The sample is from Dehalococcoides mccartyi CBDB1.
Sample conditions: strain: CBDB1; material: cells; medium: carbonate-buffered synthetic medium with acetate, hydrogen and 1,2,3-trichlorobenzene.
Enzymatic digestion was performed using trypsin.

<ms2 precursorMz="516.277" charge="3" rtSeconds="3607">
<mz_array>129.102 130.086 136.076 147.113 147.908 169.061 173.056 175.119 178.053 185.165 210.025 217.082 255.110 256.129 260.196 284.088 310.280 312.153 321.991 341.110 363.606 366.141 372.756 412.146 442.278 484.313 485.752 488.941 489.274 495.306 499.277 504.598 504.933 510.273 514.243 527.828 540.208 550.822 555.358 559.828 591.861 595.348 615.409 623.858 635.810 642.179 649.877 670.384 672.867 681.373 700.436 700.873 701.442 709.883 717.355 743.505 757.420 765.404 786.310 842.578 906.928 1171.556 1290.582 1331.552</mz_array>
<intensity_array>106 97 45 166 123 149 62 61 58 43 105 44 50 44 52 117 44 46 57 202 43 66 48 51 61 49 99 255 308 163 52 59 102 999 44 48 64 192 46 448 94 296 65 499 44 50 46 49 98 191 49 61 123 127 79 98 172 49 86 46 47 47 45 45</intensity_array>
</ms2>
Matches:
- QGDGAEM[Oxidation]VKLELIK (confidence 99%)
Mods: oxidation on M7
Formula: C66H115N17O23S
Backbone bonds with an ion: 11 of 13
Taxon: Dehalococcoides mccartyi
Measured neutral mass: 1545.809 Da
Residues whose order the peaks leave open: L10-L12
Fragment annotation: 510.273 [precursor-H2O 3+]; 623.858 [y11 2+]; 559.828 [y9 2+]; 595.348 [y10 2+]; 341.110 [b4-NH3]; 550.822 [y9-H2O 2+]; 681.373 [y12 2+]; 147.113 [y1]; 495.306 [y8 2+]; 169.061 [b2-NH3]; 709.883 [y13 2+]; 284.088 [b3-NH3]; 129.102 [y1-H2O]; 743.505 [y6]; 672.867 [y12-NH3 2+]; 130.086 [y1-NH3]; 591.861 [y11-CH4SO 2+]; 786.310 [b8-H2O]; 615.409 [y5]; 540.208 [b6-H2O]; 173.056 [GD internal]; 700.873 [y13-H2O 2+]; 260.196 [y2]; 412.146 [b5-NH3]; 484.313 [y4-H2O]; 527.828 [y9-CH4SO 2+]; 842.578 [y7]; 635.810 [b12-NH3 2+]; 514.243 [b10-H2O 2+]